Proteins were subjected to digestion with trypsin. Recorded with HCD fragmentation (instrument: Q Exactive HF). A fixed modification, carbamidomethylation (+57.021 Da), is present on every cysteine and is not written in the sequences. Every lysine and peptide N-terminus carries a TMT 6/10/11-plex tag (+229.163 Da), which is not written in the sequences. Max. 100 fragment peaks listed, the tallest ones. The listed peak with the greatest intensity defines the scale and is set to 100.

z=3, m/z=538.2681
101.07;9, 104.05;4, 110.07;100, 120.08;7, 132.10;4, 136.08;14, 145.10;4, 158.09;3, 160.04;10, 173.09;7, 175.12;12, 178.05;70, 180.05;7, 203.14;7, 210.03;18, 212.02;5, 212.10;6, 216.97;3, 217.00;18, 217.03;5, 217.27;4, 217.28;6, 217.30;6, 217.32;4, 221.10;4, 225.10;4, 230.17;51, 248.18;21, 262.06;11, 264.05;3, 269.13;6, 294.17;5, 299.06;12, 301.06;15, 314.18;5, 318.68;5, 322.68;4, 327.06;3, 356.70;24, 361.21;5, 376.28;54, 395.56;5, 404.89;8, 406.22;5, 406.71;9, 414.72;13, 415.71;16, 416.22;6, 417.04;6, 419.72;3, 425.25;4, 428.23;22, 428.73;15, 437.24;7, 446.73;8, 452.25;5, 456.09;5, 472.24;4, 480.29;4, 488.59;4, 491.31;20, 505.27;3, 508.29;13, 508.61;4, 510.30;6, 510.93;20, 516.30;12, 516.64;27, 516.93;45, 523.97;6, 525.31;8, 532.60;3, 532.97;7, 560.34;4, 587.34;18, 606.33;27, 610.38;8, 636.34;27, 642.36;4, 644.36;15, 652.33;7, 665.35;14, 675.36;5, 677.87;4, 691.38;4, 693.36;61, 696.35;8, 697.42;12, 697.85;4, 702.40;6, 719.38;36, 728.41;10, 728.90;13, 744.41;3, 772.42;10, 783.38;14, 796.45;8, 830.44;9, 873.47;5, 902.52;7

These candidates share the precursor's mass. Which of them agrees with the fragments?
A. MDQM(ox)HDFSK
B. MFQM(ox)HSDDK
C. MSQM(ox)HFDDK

MFQM(ox)HSDDK, labeled B.

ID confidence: 99%
Ion assignments: 101.07 = Imm-Q, 104.05 = Imm-M, 110.07 = Imm-H, 120.08 = Imm-F, 230.17 = tag ion, 361.21 = b1, 376.28 = y1, 406.71 = y5-H2O++, 415.71 = y5++, 491.31 = y2, 508.29 = b2, 532.60 = prec-NH3+++, 606.33 = y3, 636.34 = b3, 675.36 = y4-H2O, 693.36 = y4, 719.38 = b4-CH4SO, 783.38 = b4